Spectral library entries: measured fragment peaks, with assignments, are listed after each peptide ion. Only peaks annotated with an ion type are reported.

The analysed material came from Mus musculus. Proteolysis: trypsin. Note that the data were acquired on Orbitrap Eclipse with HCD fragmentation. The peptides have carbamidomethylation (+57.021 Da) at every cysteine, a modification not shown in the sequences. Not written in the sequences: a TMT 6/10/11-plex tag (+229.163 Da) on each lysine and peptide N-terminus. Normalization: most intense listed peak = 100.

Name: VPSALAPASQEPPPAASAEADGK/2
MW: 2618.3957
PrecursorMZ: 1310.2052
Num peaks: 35
141.102 5 internal AP-CO
167.081 5 internal PS-H2O
169.097 9 internal AP
185.092 5 internal PS
195.113 5 internal PP
230.170 100 intact tag
238.118 13 internal PSA-H2O
240.134 5 internal APA
256.129 19 internal PSA
266.150 7 internal PPA
301.244 43 a(1)
327.166 5 internal APAS
329.239 57 b(1)
337.187 6 internal PPAA
363.203 5 internal PPPA
369.213 6 internal PSAL
376.276 7 y(1)
384.188 5 internal PASQ
433.297 44 y(2)
513.230 5 internal PASQE
513.323 11 b(3)
548.324 7 y(3)
556.366 13 a(4)
584.360 24 b(4)
619.361 8 y(4)
669.449 6 a(5)
697.444 20 b(5)
748.404 4 y(5)
768.482 13 b(6)
906.472 6 y(7)
977.510 5 y(8)
1145.599 9 y(10)
1242.652 10 y(11)
1339.704 7 y(12)
1340.707 7 y(12)+i
Estimated confidence: confident, 99%

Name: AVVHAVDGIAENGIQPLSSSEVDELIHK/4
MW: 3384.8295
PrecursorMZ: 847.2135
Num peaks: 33
110.071 46 immonium H
183.149 18 internal PL-CO
211.144 9 internal PL
230.170 29 intact tag
257.171 10 y(2)(2+)
298.176 8 internal PLS
301.207 13 b(1)
318.705 100 b(4)(2+)
354.223 65 b(5)(2+)
372.151 8 internal AENG
376.275 55 y(1)
400.275 34 b(2)
403.758 15 b(6)(2+)
461.271 29 b(7)(2+)
489.782 79 b(8)(2+)
499.344 96 b(3)
513.334 91 y(2)
546.324 13 b(9)(2+)
581.842 14 b(10)(2+)
626.418 31 y(3)
636.403 32 b(4)
707.440 22 b(5)
731.896 12 b(13)(2+)
732.396 15 b(13)(2+)+i
739.502 15 y(4)
806.508 10 b(6)
868.544 13 y(5)
897.484 8 y(14)-NH3(2+)
921.534 12 b(7)
978.556 11 b(8)
983.570 17 y(6)
1082.638 9 y(7)
1091.639 8 b(9)
Estimated confidence: confident, 99%

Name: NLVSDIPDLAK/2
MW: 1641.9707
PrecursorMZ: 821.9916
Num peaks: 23
213.087 9 internal PD
230.170 92 intact tag
316.218 14 a(1)
326.171 8 internal DIP
344.213 66 b(1)
376.276 36 y(1)
429.302 28 a(2)
447.313 19 y(2)
457.297 54 b(2)
528.370 6 a(3)
556.365 26 b(3)
560.397 37 y(3)
643.397 8 b(4)
740.414 6 b(5)-H2O
741.398 7 b(5)-NH3
758.424 100 b(5)
772.476 54 y(5)
843.513 6 a(6)
871.508 14 b(6)
885.560 14 y(6)
1083.587 11 b(8)
1087.618 12 y(8)
1186.686 4 y(9)
Estimated confidence: confident, 99%

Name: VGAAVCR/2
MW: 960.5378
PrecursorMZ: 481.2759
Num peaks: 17
133.043 10 immonium C(cam)
158.092 10 y(1)-NH3
175.119 29 y(1)
200.103 8 internal GAA
230.170 100 intact tag
299.171 11 internal GAAV
301.243 14 a(1)
318.123 19 y(2)-NH3
329.238 17 b(1)
335.149 5 y(2)
429.302 6 a(3)
457.297 42 b(3)
500.339 13 a(4)
505.255 5 y(4)
528.334 37 b(4)
627.402 7 b(5)
633.313 8 y(6)
Estimated confidence: fairly confident, 95%

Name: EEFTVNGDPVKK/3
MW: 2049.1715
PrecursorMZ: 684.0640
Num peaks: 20
120.081 6 immonium F
230.170 92 intact tag
331.218 15 a(1)
359.213 26 b(1)
376.276 31 y(1)
460.261 15 a(2)
465.331 100 y(4)(2+)
488.256 41 b(2)
554.387 7 internal PVK
607.329 13 a(3)
635.324 28 b(3)
708.377 9 a(4)
718.361 12 b(4)-H2O
733.534 9 y(2)
736.372 33 b(4)
835.440 12 b(5)
929.655 23 y(4)
949.483 7 b(6)
1104.508 5 b(8)-NH3
1121.531 37 b(8)
Estimated confidence: confident, 99%